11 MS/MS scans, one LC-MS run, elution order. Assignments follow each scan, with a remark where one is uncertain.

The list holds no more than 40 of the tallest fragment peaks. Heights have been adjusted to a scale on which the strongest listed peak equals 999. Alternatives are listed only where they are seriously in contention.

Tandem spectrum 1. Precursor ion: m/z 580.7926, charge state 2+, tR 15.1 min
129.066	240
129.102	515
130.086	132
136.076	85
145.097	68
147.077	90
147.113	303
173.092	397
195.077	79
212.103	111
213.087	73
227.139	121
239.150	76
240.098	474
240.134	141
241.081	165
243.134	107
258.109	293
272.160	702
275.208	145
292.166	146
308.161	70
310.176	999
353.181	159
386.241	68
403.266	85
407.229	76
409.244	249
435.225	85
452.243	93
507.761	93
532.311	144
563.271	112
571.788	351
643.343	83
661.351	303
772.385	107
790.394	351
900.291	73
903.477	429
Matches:
1. Q[+0.9840]QLEEEQKK	0.60
2. QQ[+0.9840]LEEEQKK	0.35
These differ only in where the modification sits.
Taxon: Homo sapiens
Interpreted peaks under the best match:
- 129.102: y1-H2O
- 130.086: y1-NH3
- 147.113: y1
- 240.098: b2-H2O
- 241.081: b2-NH3
- 243.134: int(LE)
- 258.109: b2
- 275.208: y2
- 353.181: b3-H2O
- 386.241: y3-NH3
- 403.266: y3
- 452.243: y7++
- 507.761: y8-NH3++
- 532.311: y4
- 571.788: parent-H2O++
- 643.343: y5-H2O
- 661.351: y5
- 772.385: y6-H2O
- 790.394: y6
- 903.477: y7

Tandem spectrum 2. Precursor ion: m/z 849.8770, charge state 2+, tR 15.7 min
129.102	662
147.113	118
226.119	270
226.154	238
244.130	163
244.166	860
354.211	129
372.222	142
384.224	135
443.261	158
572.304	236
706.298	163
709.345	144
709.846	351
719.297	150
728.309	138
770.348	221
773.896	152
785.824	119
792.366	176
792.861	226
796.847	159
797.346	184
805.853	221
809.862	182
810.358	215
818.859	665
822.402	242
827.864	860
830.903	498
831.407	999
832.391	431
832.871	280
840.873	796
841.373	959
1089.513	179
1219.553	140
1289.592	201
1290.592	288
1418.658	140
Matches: not identified

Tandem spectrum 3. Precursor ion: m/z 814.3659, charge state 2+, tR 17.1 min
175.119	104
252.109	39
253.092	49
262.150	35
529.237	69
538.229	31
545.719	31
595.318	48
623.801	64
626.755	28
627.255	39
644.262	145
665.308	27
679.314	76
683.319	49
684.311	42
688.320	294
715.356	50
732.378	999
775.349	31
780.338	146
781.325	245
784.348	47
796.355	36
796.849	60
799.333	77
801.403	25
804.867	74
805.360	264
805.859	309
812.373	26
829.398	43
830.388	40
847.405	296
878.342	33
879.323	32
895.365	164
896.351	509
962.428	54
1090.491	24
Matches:
1. HN[+0.9840]ERQDDHGYISR	0.90
Calculated mass: 1626.7135 Da | Mass error: +2.3 ppm | Share of listed intensity explained: 79% | Taxon: Homo sapiens | Order not fixed by the main ion series: H1-N2
Interpreted peaks:
- 175.119: y1
- 253.092: b2
- 262.150: y2
- 529.237: int(N[+0.9840]ERQ)
- 538.229: b4
- 545.719: b9++
- 595.318: y5
- 623.801: y10++
- 627.255: b10++
- 679.314: y11-H2O++
- 688.320: y11++
- 715.356: y6-NH3
- 732.378: y6
- 781.325: b6
- 805.360: parent-H2O++
- 805.859: parent-NH3++
- 829.398: y7-H2O
- 830.388: y7-NH3
- 847.405: y7
- 878.342: b7-H2O
- 879.323: b7-NH3
- 896.351: b7
- 962.428: y8
- 1090.491: y9

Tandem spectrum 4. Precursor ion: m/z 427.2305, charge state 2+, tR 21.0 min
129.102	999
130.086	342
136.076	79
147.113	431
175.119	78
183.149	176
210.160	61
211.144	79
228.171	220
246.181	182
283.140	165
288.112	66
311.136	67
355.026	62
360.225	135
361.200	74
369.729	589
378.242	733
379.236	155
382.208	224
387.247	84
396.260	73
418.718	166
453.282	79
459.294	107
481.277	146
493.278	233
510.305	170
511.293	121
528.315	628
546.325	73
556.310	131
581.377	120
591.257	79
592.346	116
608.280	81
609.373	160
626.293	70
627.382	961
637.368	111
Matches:
1. KVS[+79.9663]VNVK	0.99
Calculated mass: 852.4470 Da | Mass error: -0.7 ppm | Share of listed intensity explained: 66% | Taxon: Homo sapiens | Order not fixed by the main ion series: K1-V2
Interpreted peaks:
- 129.102: y1-H2O
- 130.086: y1-NH3
- 147.113: y1
- 210.160: b2-H2O
- 211.144: b2-NH3
- 228.171: b2
- 246.181: y2
- 360.225: y3
- 378.242: parent-H3PO4++
- 396.260: b4-H3PO4
- 418.718: parent-NH3++
- 459.294: y4
- 510.305: b5-H3PO4
- 528.315: y5-H3PO4
- 591.257: b5-NH3
- 608.280: b5
- 609.373: b6-H3PO4
- 626.293: y5
- 627.382: y6-H3PO4

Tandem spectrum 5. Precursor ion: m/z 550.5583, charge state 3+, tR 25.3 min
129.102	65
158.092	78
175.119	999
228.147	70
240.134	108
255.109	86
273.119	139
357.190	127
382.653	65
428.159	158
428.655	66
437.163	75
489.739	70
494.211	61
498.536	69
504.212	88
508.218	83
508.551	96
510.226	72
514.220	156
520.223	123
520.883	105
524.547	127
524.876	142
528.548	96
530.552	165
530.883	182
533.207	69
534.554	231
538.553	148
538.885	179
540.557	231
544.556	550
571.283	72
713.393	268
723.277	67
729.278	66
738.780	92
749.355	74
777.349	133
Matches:
1. RAEFSGEC[+57.0215]SNLADR, carrying a calcium ion in place of two protons (+37.947 Da) at an undetermined site	0.35
2. something unlisted	0.65
Interpreted peaks:
- 158.092: y1-NH3
- 175.119: y1
- 228.147: b2
- 357.190: b3
- 428.159: y7-H2O++
- 428.655: y7-NH3++
- 437.163: y7++
- 494.211: y4-H2O
- 544.556: parent-H2O+++
- 729.278: b13-H2O++
- 738.780: y13-NH3++
- 749.355: a7
- 777.349: b7

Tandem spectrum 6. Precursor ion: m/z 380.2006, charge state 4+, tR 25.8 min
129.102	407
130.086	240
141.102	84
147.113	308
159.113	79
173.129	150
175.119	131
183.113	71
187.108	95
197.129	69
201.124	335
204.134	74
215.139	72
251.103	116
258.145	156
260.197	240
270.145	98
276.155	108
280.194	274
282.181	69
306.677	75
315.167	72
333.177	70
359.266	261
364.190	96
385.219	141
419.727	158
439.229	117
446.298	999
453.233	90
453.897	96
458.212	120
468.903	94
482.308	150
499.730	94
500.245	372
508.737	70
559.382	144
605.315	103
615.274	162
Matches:
1. [+57.0215]-LDLRDDKDTIEK	0.20
2. LDLRDDK[+57.0215]DTIEK	0.10
3. something unlisted	0.70
These differ only in where the modification sits.
Interpreted peaks under the best match:
- 129.102: y1-H2O
- 130.086: y1-NH3
- 147.113: y1
- 258.145: a2
- 276.155: y2
- 605.315: y5

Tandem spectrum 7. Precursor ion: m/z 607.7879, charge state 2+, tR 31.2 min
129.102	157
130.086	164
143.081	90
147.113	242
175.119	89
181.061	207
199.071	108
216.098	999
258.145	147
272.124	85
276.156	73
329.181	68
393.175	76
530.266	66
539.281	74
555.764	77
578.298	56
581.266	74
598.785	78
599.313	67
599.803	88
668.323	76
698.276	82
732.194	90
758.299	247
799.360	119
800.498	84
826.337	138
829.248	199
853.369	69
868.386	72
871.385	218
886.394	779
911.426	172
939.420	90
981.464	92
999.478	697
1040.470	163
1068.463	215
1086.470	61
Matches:
1. SQISMEQLEK, carrying a sodium ion in place of a proton (+21.982 Da) at an undetermined site	0.90
Taxon: Homo sapiens
Interpreted peaks:
- 129.102: y1-H2O
- 130.086: y1-NH3
- 147.113: y1
- 199.071: b2-NH3
- 216.098: b2
- 258.145: y2-H2O
- 276.156: y2
- 329.181: b3
- 393.175: int(E[+21.9819]QL)
- 555.764: y9-NH3++
- 598.785: parent-H2O++
- 668.323: y5
- 698.276: b6
- 799.360: y6
- 826.337: b7
- 868.386: y7-H2O
- 886.394: y7
- 911.426: a8
- 939.420: b8
- 981.464: y8-H2O
- 999.478: y8
- 1040.470: a9
- 1068.463: b9

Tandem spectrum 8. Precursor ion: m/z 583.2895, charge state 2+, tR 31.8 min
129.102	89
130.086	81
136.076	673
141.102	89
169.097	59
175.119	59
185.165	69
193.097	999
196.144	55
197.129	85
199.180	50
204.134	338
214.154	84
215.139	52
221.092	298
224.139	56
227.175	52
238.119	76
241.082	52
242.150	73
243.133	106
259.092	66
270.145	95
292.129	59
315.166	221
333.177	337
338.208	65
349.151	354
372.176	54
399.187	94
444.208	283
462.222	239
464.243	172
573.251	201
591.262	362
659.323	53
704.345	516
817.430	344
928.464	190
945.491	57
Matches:
1. GYQLLEEE[+57.0215]K	0.65
2. GYQLLEEEK[+57.0215]	0.05
3. something unlisted	0.30
These differ only in where the modification sits.
Interpreted peaks under the best match:
- 129.102: y1-H2O
- 130.086: y1-NH3
- 136.076: imm. Y
- 193.097: a2
- 199.180: int(LL-CO)
- 214.154: int(QL-CO)
- 215.139: int(LE-CO)
- 221.092: b2
- 227.175: int(LL)
- 241.082: int(EE-H2O)
- 242.150: int(QL)
- 243.133: int(LE)
- 259.092: int(EE)
- 292.129: int(YQ)
- 315.166: y2-H2O
- 333.177: y2
- 349.151: b3
- 372.176: int(LEE)
- 444.208: y3-H2O
- 462.222: y3
- 464.243: y7-H2O++
- 573.251: y4-H2O
- 591.262: y4
- 704.345: y5
- 817.430: y6
- 928.464: y7-NH3
- 945.491: y7

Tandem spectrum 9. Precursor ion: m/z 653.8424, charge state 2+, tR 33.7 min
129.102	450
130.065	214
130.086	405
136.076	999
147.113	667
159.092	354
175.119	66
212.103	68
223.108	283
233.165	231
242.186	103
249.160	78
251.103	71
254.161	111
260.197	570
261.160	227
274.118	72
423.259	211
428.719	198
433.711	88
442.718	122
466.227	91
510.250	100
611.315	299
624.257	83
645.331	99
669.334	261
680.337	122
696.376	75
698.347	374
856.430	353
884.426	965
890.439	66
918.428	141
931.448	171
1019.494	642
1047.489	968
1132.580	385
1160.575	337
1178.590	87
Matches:
1. PREVESWYLK	0.99
Calculated mass: 1305.6717 Da | Mass error: -1.1 ppm | Share of listed intensity explained: 78% | Taxon: Homo sapiens | Order not fixed by the main ion series: P1-R2, E3-E5
Interpreted peaks:
- 129.102: y1-H2O
- 130.086: y1-NH3
- 136.076: imm. Y
- 147.113: y1
- 159.092: imm. W
- 242.186: y2-H2O
- 254.161: b2
- 260.197: y2
- 274.118: int(SW)
- 423.259: y3
- 433.711: b7-H2O++
- 442.718: b7++
- 611.315: b5
- 645.331: parent-NH3++
- 680.337: b6-H2O
- 696.376: y5
- 698.347: b6
- 856.430: a7
- 884.426: b7
- 1019.494: a8
- 1047.489: b8
- 1132.580: a9
- 1160.575: b9

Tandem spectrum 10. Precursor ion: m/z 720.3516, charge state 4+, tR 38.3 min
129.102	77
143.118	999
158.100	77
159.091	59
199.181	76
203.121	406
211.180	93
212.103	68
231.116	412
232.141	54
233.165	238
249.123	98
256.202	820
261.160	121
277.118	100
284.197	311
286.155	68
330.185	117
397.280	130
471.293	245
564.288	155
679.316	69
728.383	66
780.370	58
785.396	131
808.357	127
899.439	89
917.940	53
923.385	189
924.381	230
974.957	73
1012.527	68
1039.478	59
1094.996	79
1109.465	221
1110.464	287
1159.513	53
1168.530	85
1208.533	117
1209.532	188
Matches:
1. [+57.0215]-IIIFEQENFQGHSHELNGPC[+57.0215]PNLK	0.35
2. something unlisted	0.65
Interpreted peaks:
- 129.102: y1-H2O
- 143.118: a1
- 212.103: int(PN)
- 233.165: int(IF-CO)
- 249.123: int(FE-CO)
- 256.202: a2
- 261.160: int(IF)
- 277.118: int(FE)
- 284.197: b2
- 397.280: b3
- 471.293: y4
- 728.383: y6
- 780.370: y14++
- 785.396: y7
- 899.439: y8
- 917.940: y16++
- 974.957: y17++
- 1012.527: y9
- 1039.478: y18++
- 1094.996: y19-NH3++
- 1159.513: y20-NH3++

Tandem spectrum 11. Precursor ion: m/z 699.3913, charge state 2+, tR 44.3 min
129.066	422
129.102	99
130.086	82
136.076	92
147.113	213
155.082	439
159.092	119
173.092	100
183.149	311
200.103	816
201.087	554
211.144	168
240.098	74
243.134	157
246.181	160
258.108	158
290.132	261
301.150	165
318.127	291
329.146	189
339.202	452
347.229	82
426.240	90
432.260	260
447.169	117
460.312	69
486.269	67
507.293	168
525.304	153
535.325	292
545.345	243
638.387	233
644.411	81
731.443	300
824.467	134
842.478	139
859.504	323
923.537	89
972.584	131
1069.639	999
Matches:
1. GAAEPLQSVLWVK	0.99
Calculated mass: 1396.7715 Da | Mass error: -2.4 ppm | Share of listed intensity explained: 76% | Taxon: Homo sapiens | Order not fixed by the main ion series: G1-A2
Interpreted peaks:
- 129.066: b2
- 129.102: y1-H2O
- 130.086: y1-NH3
- 147.113: y1
- 159.092: imm. W
- 173.092: int(AE-CO)
- 183.149: int(PL-CO)
- 200.103: b3
- 201.087: int(AE)
- 211.144: int(PL)
- 246.181: y2
- 301.150: a4
- 329.146: b4
- 339.202: int(PLQ)
- 432.260: y3
- 486.269: int(SVLW)
- 525.304: int(PLQSV)
- 535.325: y9++
- 545.345: y4
- 638.387: int(PLQSVL)
- 644.411: y5
- 731.443: y6
- 842.478: y7-NH3
- 859.504: y7
- 972.584: y8
- 1069.639: y9

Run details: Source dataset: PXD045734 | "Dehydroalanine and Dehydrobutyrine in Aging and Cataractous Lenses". Biological source: Homo sapiens. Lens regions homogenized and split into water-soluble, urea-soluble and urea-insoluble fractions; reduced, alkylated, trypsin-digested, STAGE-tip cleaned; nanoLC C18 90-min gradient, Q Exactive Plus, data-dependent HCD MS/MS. Conditions of this sample: material: lens fiber cells; extract: urea-insoluble fraction. The enzyme used for digestion was trypsin. Precursor fragmentation: HCD.